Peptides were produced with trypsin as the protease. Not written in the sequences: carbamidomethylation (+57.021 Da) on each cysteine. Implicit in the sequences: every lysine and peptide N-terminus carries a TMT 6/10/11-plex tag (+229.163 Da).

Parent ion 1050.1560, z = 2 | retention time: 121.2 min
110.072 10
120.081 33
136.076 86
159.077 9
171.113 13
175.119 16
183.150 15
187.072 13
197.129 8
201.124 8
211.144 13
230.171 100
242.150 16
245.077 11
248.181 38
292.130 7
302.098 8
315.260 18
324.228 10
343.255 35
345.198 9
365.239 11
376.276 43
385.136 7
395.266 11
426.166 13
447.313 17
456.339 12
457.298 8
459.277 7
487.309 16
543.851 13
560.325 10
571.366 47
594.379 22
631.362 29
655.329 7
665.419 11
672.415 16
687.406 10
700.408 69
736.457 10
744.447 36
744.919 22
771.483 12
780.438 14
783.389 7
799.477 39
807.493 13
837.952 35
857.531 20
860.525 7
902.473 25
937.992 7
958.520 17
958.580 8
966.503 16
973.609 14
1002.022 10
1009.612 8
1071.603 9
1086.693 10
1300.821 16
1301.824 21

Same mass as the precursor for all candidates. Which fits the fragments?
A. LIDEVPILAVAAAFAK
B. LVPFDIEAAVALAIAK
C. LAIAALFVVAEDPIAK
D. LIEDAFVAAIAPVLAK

A fits best. b and y ions with a match: 13 for A, 3 for B, 3 for C and 5 for D.

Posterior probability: 0.99
Assigned peaks: Imm-F (120.08), intact tag (230.17), int. AVA (242.15), a1 (315.26), int. PIL (324.23), b1 (343.26), y1 (376.28), int. PILA (395.27), y2 (447.31), b2 (456.34), b3 (571.37), y3 (594.38), y4 (665.42), a4 (672.42), b4 (700.41), y5 (736.46), a5 (771.48), b5 (799.48), y6 (807.49), b7 (1009.61), y11 (1300.82), y11 M+1 (1301.82)